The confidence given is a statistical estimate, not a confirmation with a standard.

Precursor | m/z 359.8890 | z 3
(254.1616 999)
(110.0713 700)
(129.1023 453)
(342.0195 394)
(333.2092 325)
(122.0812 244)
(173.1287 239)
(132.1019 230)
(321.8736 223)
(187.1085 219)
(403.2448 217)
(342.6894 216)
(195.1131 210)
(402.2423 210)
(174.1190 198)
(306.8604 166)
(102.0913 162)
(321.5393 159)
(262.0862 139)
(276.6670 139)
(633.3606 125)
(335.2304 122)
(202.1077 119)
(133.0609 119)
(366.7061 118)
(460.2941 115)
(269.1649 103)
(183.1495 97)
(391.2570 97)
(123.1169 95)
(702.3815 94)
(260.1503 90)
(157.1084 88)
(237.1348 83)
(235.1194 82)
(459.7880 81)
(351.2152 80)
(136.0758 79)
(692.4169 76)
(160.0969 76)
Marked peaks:
110.0713 → Imm-H
132.1019 → y1
187.1085 → b3-H2O^2
237.1348 → b2-NH3
254.1616 → b2
633.3606 → b6
702.3815 → b7-H2O
Likeliest peptide: RPHGGKSLLL
Certainty: 0.90
Modified residues: none
Error: -0.3 ppm
Bond coverage: 3 of 9
Neutral mass: 1076.645 Da
Order not shown by the fragments: R1-P2, H3-K6, S7-L9

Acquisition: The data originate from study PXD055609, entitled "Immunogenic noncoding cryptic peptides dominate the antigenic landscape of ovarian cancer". The sample analysed here came from Homo sapiens. Sample details: clinical group: metastatic ovarian cancer; extract: HLA class I immunopeptidome. No protease digestion was performed before the peptides were measured. Data were collected with HCD fragmentation on Orbitrap Eclipse.